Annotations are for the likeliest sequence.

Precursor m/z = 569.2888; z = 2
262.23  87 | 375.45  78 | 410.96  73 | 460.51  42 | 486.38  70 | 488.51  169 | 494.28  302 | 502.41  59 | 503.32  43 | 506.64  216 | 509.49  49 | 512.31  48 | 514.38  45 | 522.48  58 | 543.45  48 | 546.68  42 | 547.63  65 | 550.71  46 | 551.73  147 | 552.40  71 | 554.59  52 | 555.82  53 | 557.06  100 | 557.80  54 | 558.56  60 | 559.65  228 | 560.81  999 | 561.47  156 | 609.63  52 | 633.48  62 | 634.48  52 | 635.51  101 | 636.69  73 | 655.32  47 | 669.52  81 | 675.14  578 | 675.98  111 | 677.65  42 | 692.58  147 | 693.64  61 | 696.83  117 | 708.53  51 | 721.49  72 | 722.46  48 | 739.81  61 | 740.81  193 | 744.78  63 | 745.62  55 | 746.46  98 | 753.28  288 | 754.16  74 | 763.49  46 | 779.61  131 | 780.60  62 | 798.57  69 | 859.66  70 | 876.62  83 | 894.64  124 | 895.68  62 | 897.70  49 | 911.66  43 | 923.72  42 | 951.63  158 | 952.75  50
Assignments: y_2 +SR = 262.23, y_3 +I = 375.45, y_4 +L = 488.51, y_5 +F = 635.51, y_6 +G = 692.58, y_7 +S = 779.61, y_8 +D = 894.64, y_9 +G = 951.63, b_7 = 763.49, b_8 +I = 876.62, y_6 M+1 = 693.64, y_7 M+1 = 780.60, y_8 M+1 = 895.68, y_9 M+1 = 952.75
Sequence: WGDSGFLISR
P(correct): 0.99
Modifications: none | Precursor error: +1.4 ppm | Matched intensity: 19% | Cleavages seen: 8 of 9 | Protein's organism: Selaginella moellendorffii | Precursor neutral mass: 1136.563 Da | Order not shown by the fragments: S9-R10

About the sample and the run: The origin of the sample is Selaginella moellendorffii. The sample: run type: fraction series; material: green tissue; extract: native protein extract, size exclusion chromatography; fraction: SEC fraction 26. Proteolytic enzyme: trypsin. Mass spectrometer used: Orbitrap Fusion Lumos. Fragment tolerance: 0.5 m/z.